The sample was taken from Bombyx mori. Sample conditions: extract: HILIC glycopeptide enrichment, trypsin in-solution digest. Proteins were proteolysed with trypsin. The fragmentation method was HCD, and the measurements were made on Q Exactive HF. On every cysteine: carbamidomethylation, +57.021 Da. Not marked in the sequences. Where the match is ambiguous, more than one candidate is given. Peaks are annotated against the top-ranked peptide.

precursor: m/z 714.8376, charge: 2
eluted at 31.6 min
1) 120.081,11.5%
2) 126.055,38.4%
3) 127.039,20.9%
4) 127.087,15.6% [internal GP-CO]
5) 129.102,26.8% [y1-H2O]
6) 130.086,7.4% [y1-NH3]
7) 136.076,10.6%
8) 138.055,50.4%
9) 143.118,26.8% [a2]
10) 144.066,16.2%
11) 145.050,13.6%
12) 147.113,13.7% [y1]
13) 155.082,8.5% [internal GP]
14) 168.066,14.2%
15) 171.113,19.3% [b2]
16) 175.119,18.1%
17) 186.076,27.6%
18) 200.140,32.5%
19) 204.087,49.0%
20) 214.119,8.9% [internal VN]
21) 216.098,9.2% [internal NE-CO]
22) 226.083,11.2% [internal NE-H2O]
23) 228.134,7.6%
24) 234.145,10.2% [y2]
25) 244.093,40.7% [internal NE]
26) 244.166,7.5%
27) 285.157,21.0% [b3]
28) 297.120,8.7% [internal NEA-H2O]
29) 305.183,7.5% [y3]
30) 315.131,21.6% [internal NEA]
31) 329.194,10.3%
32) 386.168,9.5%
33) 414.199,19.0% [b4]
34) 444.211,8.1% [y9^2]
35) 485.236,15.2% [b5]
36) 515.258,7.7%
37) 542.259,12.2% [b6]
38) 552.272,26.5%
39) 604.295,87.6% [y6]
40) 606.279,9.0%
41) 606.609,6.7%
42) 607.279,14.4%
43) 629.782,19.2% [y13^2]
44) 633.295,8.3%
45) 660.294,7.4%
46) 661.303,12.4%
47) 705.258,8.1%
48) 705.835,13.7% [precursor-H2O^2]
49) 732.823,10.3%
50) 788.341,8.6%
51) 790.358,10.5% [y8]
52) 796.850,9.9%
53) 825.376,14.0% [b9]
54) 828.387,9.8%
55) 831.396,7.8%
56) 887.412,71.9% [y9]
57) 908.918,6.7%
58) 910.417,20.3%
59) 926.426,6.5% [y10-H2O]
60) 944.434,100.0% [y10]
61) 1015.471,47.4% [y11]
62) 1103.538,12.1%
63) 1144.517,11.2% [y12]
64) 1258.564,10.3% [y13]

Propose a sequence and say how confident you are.
AVNEAGPGEPSDASK
Confidence: 0.99

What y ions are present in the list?
y1, y2, y3, y6, y8, y9, y10, y11, y12 and y13.